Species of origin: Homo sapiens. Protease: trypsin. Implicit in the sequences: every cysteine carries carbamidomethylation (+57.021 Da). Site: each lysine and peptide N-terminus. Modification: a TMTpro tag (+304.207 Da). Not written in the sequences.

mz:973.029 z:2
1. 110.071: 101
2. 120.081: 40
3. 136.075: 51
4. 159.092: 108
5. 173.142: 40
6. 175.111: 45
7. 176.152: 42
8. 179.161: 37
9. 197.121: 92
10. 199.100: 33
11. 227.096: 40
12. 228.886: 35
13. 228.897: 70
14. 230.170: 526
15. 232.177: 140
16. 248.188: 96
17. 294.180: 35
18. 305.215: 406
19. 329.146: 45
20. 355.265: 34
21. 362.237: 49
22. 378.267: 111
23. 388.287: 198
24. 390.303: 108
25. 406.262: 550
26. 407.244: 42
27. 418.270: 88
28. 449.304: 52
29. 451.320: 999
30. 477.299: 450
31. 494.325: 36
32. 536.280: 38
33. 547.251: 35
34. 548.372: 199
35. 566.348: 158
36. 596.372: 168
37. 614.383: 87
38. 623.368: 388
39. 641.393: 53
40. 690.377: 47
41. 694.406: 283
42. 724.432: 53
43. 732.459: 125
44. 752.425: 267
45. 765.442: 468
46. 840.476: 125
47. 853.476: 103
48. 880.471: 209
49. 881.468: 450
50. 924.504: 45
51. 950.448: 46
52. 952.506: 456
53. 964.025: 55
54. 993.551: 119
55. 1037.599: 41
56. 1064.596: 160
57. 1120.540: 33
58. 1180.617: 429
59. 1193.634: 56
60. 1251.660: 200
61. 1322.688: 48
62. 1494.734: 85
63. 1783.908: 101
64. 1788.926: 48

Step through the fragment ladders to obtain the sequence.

Given a precursor m/z of 973.029 and a charge of 2+, the neutral mass equals 1944.043 Da.

y series read C-terminus first; origin at water plus a proton (19.018):
y1 451.320: +432.302 = K(+304.21)
y2 566.348: +115.028 = D
y3 623.368: +57.020 = G
y4 694.406: +71.038 = A
y5 765.442: +71.036 = A
y6 880.471: +115.029 = D
y7 993.551: +113.080 = L/I
y8 1064.596: +71.045 = A
y9 1193.634: +129.038 = E
Remainder from the last y ion to MH+: 751.42 = a gap of unknown composition

b series, N-terminal end first, starting from the mass of a proton (1.007):
b1 406.262: +405.255 = T with the terminal +304.21
b2 477.299: +71.037 = A
b4 752.425: +275.126 = a gap that could be F + Q
b5 881.468: +129.043 = E
b6 952.506: +71.038 = A
b8 1180.617: +228.111 = a gap that could be D + L/I, or E + V, or M + P
b9 1251.660: +71.043 = A
b10 1322.688: +71.028 = A
b12 1494.734: +172.046 = a gap that could be D + G
Taking water and the last b ion from MH+ leaves 432.31 = K(+304.21)

The steps fix TA(275.126 Da)EALDAAGDK, where a mass stands for residues that they leave open. Mass does not tell L from I, so L stands for either.

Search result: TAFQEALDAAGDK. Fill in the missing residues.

The gap of 275.126 is FQ, calculated 275.127.
Calculated mass 1944.045 Da; observed 1944.043 Da.

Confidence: almost certain
Interpreted peaks: F immonium at 120.081 | cleaved tag at 305.215 | internal QEA at 329.146 | a1 at 378.267 | b1 at 406.262 | a2 at 449.304 | y1 at 451.320 | b2 at 477.299 | y2 at 566.348 | a3 at 596.372 | y3 at 623.368 | y4 at 694.406 | a4 at 724.432 | b4 at 752.425 | y5 at 765.442 | a5 at 853.476 | y6 at 880.471 | b5 at 881.468 | b6 at 952.506 | parent-H2O²⁺ at 964.025 | y7 at 993.551 | y8 at 1064.596 | b8 at 1180.617 | y9 at 1193.634 | b9 at 1251.660 | b10 at 1322.688 | b12 at 1494.734